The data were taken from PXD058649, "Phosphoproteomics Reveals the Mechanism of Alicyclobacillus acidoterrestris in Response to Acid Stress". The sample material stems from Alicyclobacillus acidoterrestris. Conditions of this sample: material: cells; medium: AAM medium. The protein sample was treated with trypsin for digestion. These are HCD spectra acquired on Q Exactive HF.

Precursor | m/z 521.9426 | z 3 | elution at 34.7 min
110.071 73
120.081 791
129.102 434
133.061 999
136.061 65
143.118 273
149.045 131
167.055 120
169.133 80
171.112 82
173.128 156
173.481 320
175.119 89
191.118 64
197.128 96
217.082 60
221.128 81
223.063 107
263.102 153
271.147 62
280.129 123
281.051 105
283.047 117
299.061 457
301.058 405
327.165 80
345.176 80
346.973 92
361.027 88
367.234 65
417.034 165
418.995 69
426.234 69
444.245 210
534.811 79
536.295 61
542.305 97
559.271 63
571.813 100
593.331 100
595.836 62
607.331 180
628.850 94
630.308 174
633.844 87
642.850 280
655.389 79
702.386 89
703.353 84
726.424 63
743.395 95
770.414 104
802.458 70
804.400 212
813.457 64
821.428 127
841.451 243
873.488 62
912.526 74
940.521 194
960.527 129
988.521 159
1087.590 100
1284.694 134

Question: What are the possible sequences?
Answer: TDKVDALTARAAAFN
Match probability: 0.99

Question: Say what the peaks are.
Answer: {"120.081": "immonium F", "133.061": "y1", "217.082": "b2", "263.102": "y2-17", "280.129": "y2", "327.165": "b3-18", "345.176": "b3", "426.234": "b4-18", "444.245": "b4", "536.295": "b10(2+)", "559.271": "b5", "571.813": "b11(2+)", "607.331": "b12(2+)", "630.308": "b6", "633.844": "b13-18(2+)", "642.850": "b13(2+)", "703.353": "y7-17", "743.395": "b7", "804.400": "y8-17", "821.428": "y8", "988.521": "y10-17", "1284.694": "b13"}